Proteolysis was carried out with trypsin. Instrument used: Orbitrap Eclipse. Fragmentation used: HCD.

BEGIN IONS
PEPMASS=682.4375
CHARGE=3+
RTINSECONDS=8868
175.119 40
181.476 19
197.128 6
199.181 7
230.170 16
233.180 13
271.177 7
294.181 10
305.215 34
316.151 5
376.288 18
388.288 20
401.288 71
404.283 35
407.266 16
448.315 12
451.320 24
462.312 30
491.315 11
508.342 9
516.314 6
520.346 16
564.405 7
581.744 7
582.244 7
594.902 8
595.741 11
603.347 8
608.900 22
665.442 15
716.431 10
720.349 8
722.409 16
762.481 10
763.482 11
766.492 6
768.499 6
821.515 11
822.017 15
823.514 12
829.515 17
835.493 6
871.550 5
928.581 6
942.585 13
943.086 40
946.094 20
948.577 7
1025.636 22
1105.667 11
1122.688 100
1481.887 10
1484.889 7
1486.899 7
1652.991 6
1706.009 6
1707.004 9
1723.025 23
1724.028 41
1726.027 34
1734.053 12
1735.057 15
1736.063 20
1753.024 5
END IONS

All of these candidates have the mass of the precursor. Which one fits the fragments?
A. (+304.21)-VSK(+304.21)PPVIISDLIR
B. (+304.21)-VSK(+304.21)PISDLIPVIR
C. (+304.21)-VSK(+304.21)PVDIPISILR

A: (+304.21)-VSK(+304.21)PPVIISDLIR.

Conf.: 99%
Assigned peaks:
175.119,y(1)
401.288,y(3)
516.314,y(4)
603.347,y(5)
716.431,y(6)
829.515,y(7)
928.581,y(8)
1025.636,y(9)
1122.688,y(10)
821.515,y(12)^2+
404.283,b(1)
491.315,b(2)
462.312,b(3)^2+
608.900,b(6)^2+
665.442,b(7)^2+
271.177,y(2)-NH3
1105.667,y(10)-NH3
376.288,a(1)
197.128,internal-PV
294.181,internal-PPV
316.151,internal-ISD
407.266,internal-PPVI
520.346,internal-PPVII
305.215,intact tag
822.017,y(12)^2+ isotope